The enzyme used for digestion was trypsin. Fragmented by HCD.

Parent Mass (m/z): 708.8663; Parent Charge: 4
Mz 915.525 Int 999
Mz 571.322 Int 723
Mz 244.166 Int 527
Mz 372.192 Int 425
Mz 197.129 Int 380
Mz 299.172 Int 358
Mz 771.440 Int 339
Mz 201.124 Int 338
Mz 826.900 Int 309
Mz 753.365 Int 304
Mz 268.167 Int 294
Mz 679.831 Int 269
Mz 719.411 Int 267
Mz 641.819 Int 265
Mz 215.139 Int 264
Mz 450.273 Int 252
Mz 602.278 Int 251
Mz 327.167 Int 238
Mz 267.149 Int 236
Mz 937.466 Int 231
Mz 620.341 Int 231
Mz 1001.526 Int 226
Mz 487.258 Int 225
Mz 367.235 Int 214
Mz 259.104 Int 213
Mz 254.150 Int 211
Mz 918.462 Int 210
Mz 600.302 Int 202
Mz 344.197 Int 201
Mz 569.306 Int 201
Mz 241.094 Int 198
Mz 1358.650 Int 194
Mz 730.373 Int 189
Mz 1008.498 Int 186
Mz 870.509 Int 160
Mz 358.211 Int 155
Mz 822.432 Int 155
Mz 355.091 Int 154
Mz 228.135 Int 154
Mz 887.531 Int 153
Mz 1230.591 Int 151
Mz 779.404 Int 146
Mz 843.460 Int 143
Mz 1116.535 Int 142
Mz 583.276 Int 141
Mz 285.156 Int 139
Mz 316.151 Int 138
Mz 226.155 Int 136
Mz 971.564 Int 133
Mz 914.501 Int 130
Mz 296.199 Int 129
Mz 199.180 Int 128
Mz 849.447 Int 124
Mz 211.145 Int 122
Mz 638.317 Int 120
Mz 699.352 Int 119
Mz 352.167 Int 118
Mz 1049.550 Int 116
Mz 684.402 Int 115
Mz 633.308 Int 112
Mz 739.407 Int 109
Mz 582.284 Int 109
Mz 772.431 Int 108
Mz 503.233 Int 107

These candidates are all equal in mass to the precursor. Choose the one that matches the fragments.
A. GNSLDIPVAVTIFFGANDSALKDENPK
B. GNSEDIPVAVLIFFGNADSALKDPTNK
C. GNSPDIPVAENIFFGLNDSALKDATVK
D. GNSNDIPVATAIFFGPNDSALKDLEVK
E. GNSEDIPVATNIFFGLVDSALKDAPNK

GNSLDIPVAVTIFFGANDSALKDENPK, candidate A.

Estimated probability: 99%
What each peak is:
226.16 y2-H2O
241.09 b3-H2O
244.17 y2
259.10 b3
268.17 internal PVA
316.15 internal SLD
352.17 internal FFG
358.21 y3
367.24 internal PVAV
372.19 b4
487.26 y4
582.28 b6-H2O
583.28 b6-NH3
600.30 b6
602.28 y5
679.83 y13++
730.37 y6
753.37 y14++
779.40 b8-NH3
826.90 y15++
843.46 y7
849.45 b9-H2O
914.50 y8
1001.53 y9
1049.55 b11-H2O
1230.59 y11
1358.65 y13